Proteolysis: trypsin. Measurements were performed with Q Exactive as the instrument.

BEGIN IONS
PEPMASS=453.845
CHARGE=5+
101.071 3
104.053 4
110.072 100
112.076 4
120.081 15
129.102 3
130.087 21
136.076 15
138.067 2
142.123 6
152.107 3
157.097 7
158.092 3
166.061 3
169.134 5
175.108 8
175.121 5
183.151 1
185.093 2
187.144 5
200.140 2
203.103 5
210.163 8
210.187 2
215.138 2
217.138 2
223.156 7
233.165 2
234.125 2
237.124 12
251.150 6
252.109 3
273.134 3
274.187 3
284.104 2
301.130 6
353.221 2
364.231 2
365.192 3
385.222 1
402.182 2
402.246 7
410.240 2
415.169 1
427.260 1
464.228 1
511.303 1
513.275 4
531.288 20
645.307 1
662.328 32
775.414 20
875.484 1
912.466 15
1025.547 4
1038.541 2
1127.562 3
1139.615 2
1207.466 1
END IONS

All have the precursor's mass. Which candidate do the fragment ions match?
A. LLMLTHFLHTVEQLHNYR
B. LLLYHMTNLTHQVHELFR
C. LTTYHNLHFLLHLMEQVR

C
Matching b and y ions: 1 for A, 1 for B and 10 for C.

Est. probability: 99%
Peak identities: y1 = 175.121; y2 = 274.187; y3 = 402.246; y4 = 531.288; y5 = 662.328; y6 = 775.414; y7 = 912.466; y8 = 1025.547; b2 = 215.138; b9 = 1127.562; y1-NH3 = 158.092; y3-NH3 = 385.222; y4-H2O = 513.275; y5-NH3 = 645.307; a2 = 187.144; int TT-CO = 175.108; int TT-H2O = 185.093; int TT = 203.103; int LH-CO = 223.156; int LH = 251.150; int HN = 252.109; int YH-CO = 273.134; int YH = 301.130; int LLH = 364.231; int HNL = 365.192; int YHN = 415.169; int LHFL = 511.303; immonium Q = 101.071; immonium M = 104.053; immonium H = 110.072; immonium F = 120.081; immonium Y = 136.076